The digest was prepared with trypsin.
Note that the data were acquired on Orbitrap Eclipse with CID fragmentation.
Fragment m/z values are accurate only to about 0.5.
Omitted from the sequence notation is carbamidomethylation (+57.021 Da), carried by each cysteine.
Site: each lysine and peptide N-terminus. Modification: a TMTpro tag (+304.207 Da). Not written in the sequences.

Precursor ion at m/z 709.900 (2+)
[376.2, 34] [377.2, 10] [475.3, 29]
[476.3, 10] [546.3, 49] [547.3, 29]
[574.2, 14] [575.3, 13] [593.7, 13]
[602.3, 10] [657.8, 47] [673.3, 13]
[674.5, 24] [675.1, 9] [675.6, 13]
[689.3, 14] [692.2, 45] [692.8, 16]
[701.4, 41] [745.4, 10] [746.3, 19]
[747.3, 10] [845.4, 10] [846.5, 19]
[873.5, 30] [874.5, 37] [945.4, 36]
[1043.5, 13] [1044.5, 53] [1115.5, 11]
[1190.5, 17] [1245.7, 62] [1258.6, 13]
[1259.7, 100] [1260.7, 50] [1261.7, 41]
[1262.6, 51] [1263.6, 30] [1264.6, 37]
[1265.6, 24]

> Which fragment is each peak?
546.3 y5 | 376.2 b1 | 873.5 b6 | 475.3 b2 | 746.3 y7 | 673.3 b4 | 1043.5 y10 | 845.4 y8 | 377.2 b1 isotope | 476.3 b2 isotope | 747.3 y7 isotope

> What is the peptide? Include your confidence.
AVVVAEGAQDR, 99%

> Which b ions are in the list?
b1, b2, b4 and b6.

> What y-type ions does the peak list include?
y5, y7, y8 and y10.